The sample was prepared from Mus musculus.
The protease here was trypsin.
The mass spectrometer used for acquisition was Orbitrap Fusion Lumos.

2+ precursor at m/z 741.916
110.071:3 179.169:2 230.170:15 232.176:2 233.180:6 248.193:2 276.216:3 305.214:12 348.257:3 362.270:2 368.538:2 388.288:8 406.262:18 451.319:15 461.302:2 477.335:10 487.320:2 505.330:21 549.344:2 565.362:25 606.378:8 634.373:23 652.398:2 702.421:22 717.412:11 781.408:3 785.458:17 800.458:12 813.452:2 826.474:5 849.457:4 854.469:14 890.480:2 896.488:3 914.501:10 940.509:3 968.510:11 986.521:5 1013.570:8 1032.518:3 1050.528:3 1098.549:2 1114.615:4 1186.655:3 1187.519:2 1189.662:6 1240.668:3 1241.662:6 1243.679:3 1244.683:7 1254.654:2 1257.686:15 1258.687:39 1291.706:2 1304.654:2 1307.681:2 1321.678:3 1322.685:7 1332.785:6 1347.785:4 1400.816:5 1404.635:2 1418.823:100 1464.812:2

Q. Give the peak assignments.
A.
Imm-H 110.071
whole tag 305.214
b1 406.262
y1 451.319
a2 477.335
b2-H2O 487.320
b2 505.330
y2 565.362
a3 606.378
b3 634.373
y3 702.421
b4-CH4SO 717.412
b4 781.408
y4-CH4SO 785.458
y4 849.457
b5-CH4SO 854.469
y5-CH4SO 914.501
b6-CH4SO 968.510
y6-CH4SO 1013.570
b6 1032.518

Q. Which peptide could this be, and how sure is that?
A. [TMTpro]-TVEM[Oxidation]HNK[TMTpro]
How sure: firm
Runners-up: none in contention

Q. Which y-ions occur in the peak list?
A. y1, y2, y3 and y4.

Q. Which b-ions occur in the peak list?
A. b1, b2, b3, b4 and b6.